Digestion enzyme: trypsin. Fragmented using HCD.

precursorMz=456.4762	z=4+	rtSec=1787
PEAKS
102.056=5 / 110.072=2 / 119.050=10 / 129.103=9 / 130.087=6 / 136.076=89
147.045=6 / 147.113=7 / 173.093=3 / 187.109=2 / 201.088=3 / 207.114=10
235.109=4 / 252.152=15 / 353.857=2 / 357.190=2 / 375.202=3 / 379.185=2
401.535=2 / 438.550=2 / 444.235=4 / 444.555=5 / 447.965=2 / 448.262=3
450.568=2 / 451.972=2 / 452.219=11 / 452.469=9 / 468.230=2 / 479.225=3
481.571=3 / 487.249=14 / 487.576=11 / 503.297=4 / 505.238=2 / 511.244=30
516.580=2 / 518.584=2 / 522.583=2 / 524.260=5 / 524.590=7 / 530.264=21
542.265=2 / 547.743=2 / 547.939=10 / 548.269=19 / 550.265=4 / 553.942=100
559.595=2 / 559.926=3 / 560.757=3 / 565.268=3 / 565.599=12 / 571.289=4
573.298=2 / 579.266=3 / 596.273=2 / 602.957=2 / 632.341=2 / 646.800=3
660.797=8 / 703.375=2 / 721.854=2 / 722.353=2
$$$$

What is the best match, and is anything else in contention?
YAEERDRAEAEAREK
Reliability: 0.99

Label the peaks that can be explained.
553.94: y14(3+) | 136.08: Imm-Y | 530.26: y13(3+) | 252.15: y4(2+) | 487.25: y12(3+) | 452.22: p-NH3(4+) | 207.11: a2 | 452.47: p-NH3(4+) M+1 | 129.10: y1-H2O | 660.80: b11(2+) | 147.11: y1 | 130.09: y1-NH3 | 102.06: Imm-E | 503.30: y4 | 444.24: y11(3+) | 235.11: b2 | 559.93: b14(3+) M+1 | 173.09: int. AE-CO | 560.76: b9(2+) | 201.09: int. AE | 451.97: p-H2O(4+) | 559.60: b14(3+) | 353.86: y9(3+) | 722.35: y12-NH3(2+) M+1 | 721.85: y12-NH3(2+) | 703.38: y6 | 596.27: b10(2+) | 516.58: b13(3+) | 357.19: int. RAE | 632.34: y5

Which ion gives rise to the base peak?
The identity of the m/z 553.942 peak is y14(3+): the last 14 residues (AEERDRAEAEAREK), charge 3+.

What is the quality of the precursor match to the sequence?
Expected m/z 456.4724; deviation +8.3 ppm.

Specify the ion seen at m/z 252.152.
The peak at m/z 252.152 is the ion y4(2+), which here means the last 4 residues (AREK), charge 2+.

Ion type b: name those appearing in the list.
b2, b9, b10, b11, b13 and b14.